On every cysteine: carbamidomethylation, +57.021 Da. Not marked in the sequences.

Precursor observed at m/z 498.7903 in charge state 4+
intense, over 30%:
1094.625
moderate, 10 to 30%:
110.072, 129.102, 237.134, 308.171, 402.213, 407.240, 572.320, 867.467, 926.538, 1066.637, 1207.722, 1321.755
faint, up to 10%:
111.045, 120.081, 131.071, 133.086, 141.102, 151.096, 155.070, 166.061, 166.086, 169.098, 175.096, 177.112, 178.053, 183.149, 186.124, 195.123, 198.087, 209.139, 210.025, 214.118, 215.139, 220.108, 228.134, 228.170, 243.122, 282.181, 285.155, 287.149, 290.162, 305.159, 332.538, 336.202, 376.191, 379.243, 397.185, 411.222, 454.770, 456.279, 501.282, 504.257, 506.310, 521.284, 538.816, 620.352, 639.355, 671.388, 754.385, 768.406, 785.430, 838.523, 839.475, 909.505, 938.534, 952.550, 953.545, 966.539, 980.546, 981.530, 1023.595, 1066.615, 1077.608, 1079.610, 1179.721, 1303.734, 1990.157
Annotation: 166.09 y1 +F, 402.21 y3 +HV, 501.28 y4 +V, 572.32 y5 +A, 671.39 y6 +V, 336.20 y6^2+, 785.43 y7 +N, 1066.62 y10 +PAI, 228.17 b2 +KV, 456.28 b4 +LD, 926.54 b9, 1023.60 b10 +P, 1094.63 b11 +A, 1207.72 b12 +I, 1321.76 b13 +N, 768.41 y7-NH3, 909.51 b9-NH3, 454.77 b9-H2O^2+, 1077.61 b11-NH3, 538.82 b11-H2O^2+, 1066.64 a11, 1179.72 a12, 141.10 internal PA-CO, 169.10 internal PA, 186.12 internal NV-CO, 209.14 internal VH-CO, 214.12 internal NV, 228.13 internal IN, 237.13 internal VH, 282.18 internal PAI, 285.16 internal NVA, 308.17 internal AVH, 407.24 internal VAVH, 110.07 Imm-H, 120.08 Imm-F
Proposed peptide: KVLDAVRGSPAINVAVHVF
Probability: 99%
PTMs: none | Mass error: +0.2 ppm | Matched intensity: 73% | Bond coverage: 11 of 18 | Taxon: Homo sapiens | Order taken from the database: K1-V2, L3-D4, A5-S9, H17-V18

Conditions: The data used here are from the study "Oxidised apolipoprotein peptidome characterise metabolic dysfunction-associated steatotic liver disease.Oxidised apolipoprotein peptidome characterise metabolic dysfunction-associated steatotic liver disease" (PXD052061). In terms of species, the sample is from Homo sapiens. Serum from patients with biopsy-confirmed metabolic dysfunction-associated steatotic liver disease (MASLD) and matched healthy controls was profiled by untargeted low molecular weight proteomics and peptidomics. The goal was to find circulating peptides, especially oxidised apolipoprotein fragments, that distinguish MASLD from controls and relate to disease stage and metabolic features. Conditions of this sample: material: serum. Proteolytic digestion was not part of the sample preparation. Run on Q Exactive.